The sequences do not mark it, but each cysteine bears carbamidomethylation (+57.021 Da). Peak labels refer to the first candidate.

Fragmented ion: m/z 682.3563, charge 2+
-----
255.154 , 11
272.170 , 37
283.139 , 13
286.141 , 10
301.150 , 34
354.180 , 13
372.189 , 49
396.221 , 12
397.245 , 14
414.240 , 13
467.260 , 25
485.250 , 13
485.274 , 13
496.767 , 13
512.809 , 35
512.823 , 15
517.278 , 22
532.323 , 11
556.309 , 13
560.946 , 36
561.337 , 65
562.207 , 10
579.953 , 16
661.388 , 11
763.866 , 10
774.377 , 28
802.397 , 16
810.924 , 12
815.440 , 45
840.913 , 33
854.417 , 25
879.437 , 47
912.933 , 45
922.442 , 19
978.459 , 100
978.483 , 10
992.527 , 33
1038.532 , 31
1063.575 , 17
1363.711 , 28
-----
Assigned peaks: 272.17 = y2, 532.32 = y4, 879.44 = y7, 992.53 = y8, 496.77 = y8(2+), 1063.58 = y9, 301.15 = b4, 372.19 = b5, 485.27 = b6, 556.31 = b7, 815.44 = y7-64, 283.14 = b4-18, 354.18 = b5-18, 467.26 = b6-18, 1363.71 = parent
Best candidate: AGATAIAM(+15.99)EFIPR
Assignment confidence: 0.99
Calculated mass: 1362.6966 Da
Cleavages seen: 6 of 12
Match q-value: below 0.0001
Source protein: NAD(P) transhydrogenase subunit alpha part 1 (CCNA_03414, A0A0H3CC88)
Location: 113-125
Taxon: Caulobacter vibrioides
Stretches of unproven order: A1-T4, M8-E9, F10-I11, P12-R13

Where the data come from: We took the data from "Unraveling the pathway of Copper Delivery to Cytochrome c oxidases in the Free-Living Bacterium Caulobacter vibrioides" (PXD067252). The origin of the sample is Caulobacter vibrioides NA1000. Conditions of this sample: strain: NA1000; material: whole cells. Proteolysis: trypsin. MS used: timsTOF Pro.